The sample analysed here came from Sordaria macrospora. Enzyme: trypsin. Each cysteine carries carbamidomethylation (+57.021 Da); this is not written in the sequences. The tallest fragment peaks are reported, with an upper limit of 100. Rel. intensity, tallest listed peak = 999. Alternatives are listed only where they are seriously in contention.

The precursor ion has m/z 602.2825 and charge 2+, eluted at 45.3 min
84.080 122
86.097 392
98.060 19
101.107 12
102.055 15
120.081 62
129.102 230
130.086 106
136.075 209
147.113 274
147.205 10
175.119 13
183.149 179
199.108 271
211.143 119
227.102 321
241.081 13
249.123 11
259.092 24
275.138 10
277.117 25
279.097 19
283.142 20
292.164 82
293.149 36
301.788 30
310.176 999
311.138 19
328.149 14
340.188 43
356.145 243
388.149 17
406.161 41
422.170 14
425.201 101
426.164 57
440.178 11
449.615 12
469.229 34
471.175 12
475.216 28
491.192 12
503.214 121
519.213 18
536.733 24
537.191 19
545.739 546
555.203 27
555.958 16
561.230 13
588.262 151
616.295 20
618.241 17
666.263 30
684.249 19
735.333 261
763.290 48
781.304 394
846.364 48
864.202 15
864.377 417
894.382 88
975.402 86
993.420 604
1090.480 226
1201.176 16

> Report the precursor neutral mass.
Using (m/z − 1.00728) × 2, the mass is 1202.550 Da.

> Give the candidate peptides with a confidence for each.
1) LPEEFYDYK (confident)

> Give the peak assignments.
imm K-NH3 = 84.080, imm L/I = 86.097, imm K = 101.107, imm E = 102.055, imm F = 120.081, y1-H2O = 129.102, y1-NH3 = 130.086, imm Y = 136.075, y1 = 147.113, a2 = 183.149, int. PE-CO = 199.108, b2 = 211.143, int. PE = 227.102, int. EE-H2O = 241.081, int. EF-CO = 249.123, int. EE = 259.092, int. EF = 277.117, int. YD = 279.097, int. FY-CO = 283.142, y2-H2O = 292.164, y2-NH3 = 293.149, y2 = 310.176, int. FY = 311.138, b3 = 340.188, int. PEE = 356.145, int. EEF-H2O = 388.149, int. EEF = 406.161, int. EFY-H2O = 422.170, y3 = 425.201, int. FYD = 426.164, int. EFY = 440.178, b4 = 469.229, int. PEEF = 503.214, y8-H2O++ = 536.733, y8++ = 545.739, int. EFYD = 555.203, y4 = 588.262, b5 = 616.295, y5 = 735.333, int. PEEFYD = 781.304, y6-H2O = 846.364, y6 = 864.377, b7 = 894.382, y7-H2O = 975.402, y7 = 993.420, y8 = 1090.480

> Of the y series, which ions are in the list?
y1, y2, y3, y4, y5, y6, y7 and y8.

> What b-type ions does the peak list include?
b2, b3, b4, b5 and b7.

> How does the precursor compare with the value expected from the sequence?
The expected m/z is 602.2821, making the error +0.7 ppm.

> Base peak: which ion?
The signal at m/z 310.176 corresponds to y2, namely the last 2 residues (YK), charge 1+.